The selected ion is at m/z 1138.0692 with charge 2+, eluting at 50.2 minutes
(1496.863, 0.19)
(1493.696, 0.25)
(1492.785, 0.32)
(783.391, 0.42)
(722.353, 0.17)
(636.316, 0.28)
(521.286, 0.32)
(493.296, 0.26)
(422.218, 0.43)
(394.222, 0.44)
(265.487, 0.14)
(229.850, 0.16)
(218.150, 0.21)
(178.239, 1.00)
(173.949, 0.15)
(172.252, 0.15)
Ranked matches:
1. VANHVDFPDYTSDELLQIAK - 90%
PTMs: none
Elemental formula: C102H155N25O34
Calculated monoisotopic mass: 2274.1168 Da
Mass error: +3.1 ppm
Intensity explained: 43%
Backbone bonds with an ion: 5 of 19
Residues the ladder does not order: V1-H4, P8-I18, A19-K20
Fragment ions: 218.150 [y2]; 394.222 [a4]; 422.218 [b4]; 521.286 [b5]; 636.316 [b6]; 783.391 [b7]

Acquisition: The sample material stems from Pyropia haitanensis. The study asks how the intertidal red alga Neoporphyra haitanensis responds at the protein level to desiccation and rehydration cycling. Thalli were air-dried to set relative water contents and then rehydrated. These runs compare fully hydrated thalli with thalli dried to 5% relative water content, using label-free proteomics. The sample: material: thalli; treatment: hydrated (control). Enzyme: trypsin. Acquisition details: instrument Orbitrap Fusion Lumos, fragmentation HCD.